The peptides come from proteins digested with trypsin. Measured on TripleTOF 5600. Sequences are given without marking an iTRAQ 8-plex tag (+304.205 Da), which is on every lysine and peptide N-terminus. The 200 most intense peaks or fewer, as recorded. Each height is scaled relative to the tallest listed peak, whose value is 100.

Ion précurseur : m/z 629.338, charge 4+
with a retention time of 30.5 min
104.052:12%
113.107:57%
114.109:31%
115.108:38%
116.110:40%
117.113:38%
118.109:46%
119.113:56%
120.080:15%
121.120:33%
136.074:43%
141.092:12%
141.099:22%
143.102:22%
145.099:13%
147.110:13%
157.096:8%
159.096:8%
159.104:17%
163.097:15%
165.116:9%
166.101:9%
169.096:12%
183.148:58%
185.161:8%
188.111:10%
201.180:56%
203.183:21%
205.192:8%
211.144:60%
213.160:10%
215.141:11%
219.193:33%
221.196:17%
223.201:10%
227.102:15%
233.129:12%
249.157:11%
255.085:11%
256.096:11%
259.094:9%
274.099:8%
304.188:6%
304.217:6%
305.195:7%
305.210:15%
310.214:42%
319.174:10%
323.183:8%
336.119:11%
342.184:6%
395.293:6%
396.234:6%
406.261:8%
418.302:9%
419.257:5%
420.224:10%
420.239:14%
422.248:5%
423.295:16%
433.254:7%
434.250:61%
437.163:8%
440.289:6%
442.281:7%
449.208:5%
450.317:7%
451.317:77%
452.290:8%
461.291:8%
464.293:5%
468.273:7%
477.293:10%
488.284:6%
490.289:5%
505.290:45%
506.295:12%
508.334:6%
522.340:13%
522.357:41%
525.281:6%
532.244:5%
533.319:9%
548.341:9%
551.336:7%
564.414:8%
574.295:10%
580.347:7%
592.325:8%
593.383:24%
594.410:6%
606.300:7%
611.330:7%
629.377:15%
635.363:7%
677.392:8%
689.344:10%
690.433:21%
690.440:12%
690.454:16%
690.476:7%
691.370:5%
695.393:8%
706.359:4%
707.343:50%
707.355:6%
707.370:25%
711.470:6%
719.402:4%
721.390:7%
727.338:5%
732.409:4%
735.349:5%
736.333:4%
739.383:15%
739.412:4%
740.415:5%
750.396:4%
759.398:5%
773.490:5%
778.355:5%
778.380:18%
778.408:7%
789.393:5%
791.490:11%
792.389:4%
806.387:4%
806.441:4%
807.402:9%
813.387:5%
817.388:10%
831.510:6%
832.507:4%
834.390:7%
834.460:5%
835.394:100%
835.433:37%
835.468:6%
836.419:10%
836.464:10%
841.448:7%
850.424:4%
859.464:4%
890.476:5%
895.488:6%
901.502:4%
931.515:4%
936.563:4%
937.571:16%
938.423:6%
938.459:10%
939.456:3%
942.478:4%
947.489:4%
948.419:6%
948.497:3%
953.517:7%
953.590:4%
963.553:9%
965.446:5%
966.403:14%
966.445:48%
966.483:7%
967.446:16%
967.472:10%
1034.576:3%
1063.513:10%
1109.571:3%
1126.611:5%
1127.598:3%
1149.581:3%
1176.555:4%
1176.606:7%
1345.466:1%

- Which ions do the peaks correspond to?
  104.052 Imm-M; 113.107 reporter; 114.109 reporter; 115.108 reporter; 116.110 reporter; 117.113 reporter; 118.109 reporter; 119.113 reporter; 121.120 reporter; 136.074 Imm-Y; 274.099 ASD internal; 305.210 whole tag; 336.119 YGD internal; 342.184 MPI internal; 406.261 a1; 423.295 PIVL internal; 434.250 b1; 437.163 YGDT internal; 451.317 y1; 477.293 a2; 505.290 b2; 506.295 b2 isotope; 522.357 y2; 592.325 b3; 593.383 y3; 611.330 y9-H2O++; 689.344 b4-H2O; 690.440 y4; 707.343 b4; 773.490 y5-H2O; 778.380 b5; 791.490 y5; 817.388 b6-H2O; 835.394 b6; 895.488 y15-H2O++; 948.419 b7-H2O; 953.517 y16-NH3++; 963.553 y7; 966.445 b7; 967.446 b7 isotope; 1063.513 b8; 1109.571 y8-NH3; 1126.611 y8; 1176.606 b9

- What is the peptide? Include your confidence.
  EASDAGMPIVLYGDTPAAK
Posterior probability: 99%